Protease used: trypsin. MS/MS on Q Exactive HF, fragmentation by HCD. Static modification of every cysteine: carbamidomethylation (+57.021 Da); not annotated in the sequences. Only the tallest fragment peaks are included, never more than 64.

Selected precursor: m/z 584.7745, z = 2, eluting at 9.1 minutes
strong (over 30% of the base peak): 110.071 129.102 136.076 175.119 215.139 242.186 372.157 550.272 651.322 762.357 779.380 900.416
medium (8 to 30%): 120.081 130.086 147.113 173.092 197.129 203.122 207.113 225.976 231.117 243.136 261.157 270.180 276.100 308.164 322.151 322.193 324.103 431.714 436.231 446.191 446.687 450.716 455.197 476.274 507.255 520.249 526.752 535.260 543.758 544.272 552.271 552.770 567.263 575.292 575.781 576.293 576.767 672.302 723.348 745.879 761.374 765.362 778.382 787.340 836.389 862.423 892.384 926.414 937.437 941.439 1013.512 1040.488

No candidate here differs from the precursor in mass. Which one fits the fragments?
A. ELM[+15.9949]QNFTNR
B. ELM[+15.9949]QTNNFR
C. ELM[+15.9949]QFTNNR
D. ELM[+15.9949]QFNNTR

Answer: B

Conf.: 99%
Assignments: immonium F (120.081), y1 (175.119), a2 (215.139), b2 (243.136), b3-H2O (372.157), y3 (436.231), y7-NH3^2 (455.197), y8^2 (520.249), y4 (550.272), y5 (651.322), y6-H2O (761.374), y6-NH3 (762.357), y6 (779.380), y7-CH4SO (862.423), y7 (926.414)